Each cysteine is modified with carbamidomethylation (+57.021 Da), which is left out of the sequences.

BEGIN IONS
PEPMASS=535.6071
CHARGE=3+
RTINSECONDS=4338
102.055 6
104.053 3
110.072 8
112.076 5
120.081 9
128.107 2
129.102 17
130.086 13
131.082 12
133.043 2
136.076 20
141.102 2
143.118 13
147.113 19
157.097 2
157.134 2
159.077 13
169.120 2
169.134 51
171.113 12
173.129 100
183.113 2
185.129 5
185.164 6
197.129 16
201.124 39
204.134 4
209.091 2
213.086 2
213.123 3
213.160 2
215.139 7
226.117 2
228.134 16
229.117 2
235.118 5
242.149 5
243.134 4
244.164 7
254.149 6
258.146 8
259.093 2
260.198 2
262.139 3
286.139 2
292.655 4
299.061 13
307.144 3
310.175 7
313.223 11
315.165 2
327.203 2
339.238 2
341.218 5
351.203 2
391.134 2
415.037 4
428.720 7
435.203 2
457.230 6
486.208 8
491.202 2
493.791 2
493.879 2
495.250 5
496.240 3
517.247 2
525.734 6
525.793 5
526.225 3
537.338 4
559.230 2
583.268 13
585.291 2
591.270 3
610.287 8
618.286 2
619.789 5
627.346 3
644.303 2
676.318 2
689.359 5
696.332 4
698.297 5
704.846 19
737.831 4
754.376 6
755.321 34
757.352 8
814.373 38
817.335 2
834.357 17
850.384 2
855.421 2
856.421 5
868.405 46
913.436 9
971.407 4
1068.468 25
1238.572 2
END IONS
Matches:
#1 PVGIGLPHSENNQDK	near certain, 99%
PTMs: none
Theoretical neutral mass: 1603.7954 Da
Precursor error: +2.5 ppm
Neutral mass: 1603.799 Da
Residues whose order the peaks leave open: G5-L6, S9-E10, N11-Q13
Fragment assignments: imm(E) 102.055, imm(H) 110.072, y1-H2O 129.102, y1-NH3 130.086, y1 147.113, a2 169.134, b2 197.129, internal GIG 228.134, b3 254.149, y2 262.139, internal VGIG 327.203, internal GIGL 341.218, y8(2+) 486.208, y9-H2O(2+) 525.734, y9-NH3(2+) 526.225, b6 537.338, y5 618.286, y11(2+) 619.789, y13-NH3(2+) 696.332, y13(2+) 704.846, y14(2+) 754.376, y7-NH3 817.335, y7 834.357, y8 971.407, y9 1068.468, y11 1238.572

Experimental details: This one is from Homo sapiens. Recorded for this sample: material: colorectal tissue, microdissected cells (FFPE); clinical group: adenoma. Cleavage enzyme: trypsin. Fragmentation was done with HCD.